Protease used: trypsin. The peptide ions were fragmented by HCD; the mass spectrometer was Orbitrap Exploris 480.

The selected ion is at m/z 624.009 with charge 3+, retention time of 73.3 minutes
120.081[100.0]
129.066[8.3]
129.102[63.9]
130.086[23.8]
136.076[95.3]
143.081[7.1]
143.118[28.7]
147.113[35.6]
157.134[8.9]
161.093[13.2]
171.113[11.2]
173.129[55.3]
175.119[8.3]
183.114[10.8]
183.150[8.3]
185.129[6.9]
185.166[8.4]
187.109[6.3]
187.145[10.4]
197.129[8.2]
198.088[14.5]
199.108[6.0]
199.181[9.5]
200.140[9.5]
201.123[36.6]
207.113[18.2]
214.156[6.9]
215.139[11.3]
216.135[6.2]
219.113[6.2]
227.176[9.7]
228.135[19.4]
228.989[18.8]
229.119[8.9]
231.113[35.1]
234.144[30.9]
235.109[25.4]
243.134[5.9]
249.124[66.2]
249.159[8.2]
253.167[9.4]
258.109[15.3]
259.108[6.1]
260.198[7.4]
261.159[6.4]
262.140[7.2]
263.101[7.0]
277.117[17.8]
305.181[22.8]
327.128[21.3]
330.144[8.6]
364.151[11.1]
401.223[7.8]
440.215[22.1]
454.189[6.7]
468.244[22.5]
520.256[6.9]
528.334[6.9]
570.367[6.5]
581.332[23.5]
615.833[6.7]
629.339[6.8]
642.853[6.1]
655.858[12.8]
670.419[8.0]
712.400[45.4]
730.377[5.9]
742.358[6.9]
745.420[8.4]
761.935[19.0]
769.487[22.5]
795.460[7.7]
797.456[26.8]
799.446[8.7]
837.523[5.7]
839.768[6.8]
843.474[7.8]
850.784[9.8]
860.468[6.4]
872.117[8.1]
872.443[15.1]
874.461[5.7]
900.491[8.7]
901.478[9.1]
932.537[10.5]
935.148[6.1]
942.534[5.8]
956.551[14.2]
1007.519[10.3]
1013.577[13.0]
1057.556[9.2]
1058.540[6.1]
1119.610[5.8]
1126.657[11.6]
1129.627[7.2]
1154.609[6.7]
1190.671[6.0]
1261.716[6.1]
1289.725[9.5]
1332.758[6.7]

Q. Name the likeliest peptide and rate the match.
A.
- EFAVLRPFDTLLYASK (99%)

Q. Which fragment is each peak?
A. 120.081 immonium F; 129.102 y1-H2O+; 130.086 y1-NH3+; 136.076 immonium Y; 147.113 y1+; 216.135 y2-H2O+; 234.144 y2+; 249.124 a2+; 259.108 b2-H2O+; 277.117 b2+; 305.181 y3+; 330.144 b3-H2O+; 364.151 internal-FDT; 468.244 y4+; 581.332 y5+; 655.858 y11++; 712.400 y12++; 761.935 y13++; 795.460 y7+; 797.456 y14++; 1057.556 y9+; 1154.609 y10+

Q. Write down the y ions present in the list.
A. y1, y2, y3, y4, y5, y7, y9, y10, y11, y12, y13 and y14.